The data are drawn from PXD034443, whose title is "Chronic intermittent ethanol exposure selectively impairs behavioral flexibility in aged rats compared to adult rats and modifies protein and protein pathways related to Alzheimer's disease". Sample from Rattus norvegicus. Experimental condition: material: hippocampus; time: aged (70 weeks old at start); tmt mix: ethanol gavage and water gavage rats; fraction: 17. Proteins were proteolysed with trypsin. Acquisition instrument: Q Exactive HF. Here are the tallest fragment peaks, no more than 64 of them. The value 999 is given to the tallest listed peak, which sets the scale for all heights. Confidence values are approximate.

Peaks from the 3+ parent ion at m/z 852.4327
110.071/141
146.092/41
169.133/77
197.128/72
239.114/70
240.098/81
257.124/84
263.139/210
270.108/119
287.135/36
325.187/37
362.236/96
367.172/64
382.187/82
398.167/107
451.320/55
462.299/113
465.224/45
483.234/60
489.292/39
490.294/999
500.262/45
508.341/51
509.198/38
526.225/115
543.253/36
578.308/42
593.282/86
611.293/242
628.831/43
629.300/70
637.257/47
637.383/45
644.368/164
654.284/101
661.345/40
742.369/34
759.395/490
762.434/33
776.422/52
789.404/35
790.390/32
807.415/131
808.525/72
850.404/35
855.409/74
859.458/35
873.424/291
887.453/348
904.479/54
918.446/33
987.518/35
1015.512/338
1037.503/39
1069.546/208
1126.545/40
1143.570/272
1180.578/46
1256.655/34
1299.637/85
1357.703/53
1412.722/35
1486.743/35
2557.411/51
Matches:
1) [TMTpro]-GQPGDQQQLTEPVPFHTQPF (99%)
PTMs: a TMTpro tag on the N-terminus
Mass error: -0.6 ppm
Explained intensity: 80%
Bonds covered: 13 of 19
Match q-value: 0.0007
Identified fragments: 263.14 y2 | 629.30 y5 | 873.42 y7 | 1069.55 y9 | 1299.64 y11 | 1412.72 y12 | 362.24 b1 | 490.29 b2 | 644.37 b4 | 759.40 b5 | 887.45 b6 | 1015.51 b7 | 1143.57 b8 | 1256.66 b9 | 1357.70 b10 | 1486.74 b11 | 611.29 y5-18 | 855.41 y7-18 | 1180.58 y10-18 | 742.37 b5-17 | 1126.55 b8-17 | 462.30 a2 | 859.46 a6 | 987.52 a7 | 169.13 PV-28 internal | 197.13 PV internal | 239.11 HT internal | 257.12 QQ internal | 270.11 PGD internal | 367.17 HTQ internal | 382.19 PFH internal | 398.17 QPGD internal | 483.23 PFHT internal | 526.23 PGDQQ internal | 578.31 PVPFH internal | 654.28 PGDQQQ internal | 110.07 H immonium